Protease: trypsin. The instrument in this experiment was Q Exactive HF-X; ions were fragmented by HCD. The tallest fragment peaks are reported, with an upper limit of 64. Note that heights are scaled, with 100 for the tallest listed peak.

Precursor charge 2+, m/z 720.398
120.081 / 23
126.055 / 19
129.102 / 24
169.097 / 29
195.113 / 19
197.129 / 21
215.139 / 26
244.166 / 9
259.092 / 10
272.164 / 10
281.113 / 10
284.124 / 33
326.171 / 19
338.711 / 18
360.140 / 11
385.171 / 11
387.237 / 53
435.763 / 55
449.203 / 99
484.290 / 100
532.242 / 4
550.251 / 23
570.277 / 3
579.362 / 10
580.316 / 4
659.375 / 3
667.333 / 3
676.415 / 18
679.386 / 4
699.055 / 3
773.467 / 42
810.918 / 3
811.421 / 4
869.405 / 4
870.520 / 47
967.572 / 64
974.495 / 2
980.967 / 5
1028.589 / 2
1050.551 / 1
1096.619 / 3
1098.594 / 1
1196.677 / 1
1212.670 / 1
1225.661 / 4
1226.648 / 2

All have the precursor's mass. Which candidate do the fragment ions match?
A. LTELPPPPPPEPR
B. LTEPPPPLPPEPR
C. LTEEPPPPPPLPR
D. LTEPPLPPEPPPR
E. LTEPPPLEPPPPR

LTEEPPPPPPLPR (C). Matched b and y fragment ions: 3 for A, 3 for B, 14 for C, 3 for D and 3 for E.

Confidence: confident, 99%
Fragment assignments:
195.113 PP internal
197.129 b2-H2O
215.139 b2
259.092 EE internal
326.171 b3-H2O
338.711 y6^2+
360.140 TEE internal
387.237 y7^2+
435.763 y8^2+
484.290 y9^2+
570.277 b5
579.362 y5
667.333 b6
676.415 y6
773.467 y7
870.520 y8
967.572 y9
1096.619 y10
1225.661 y11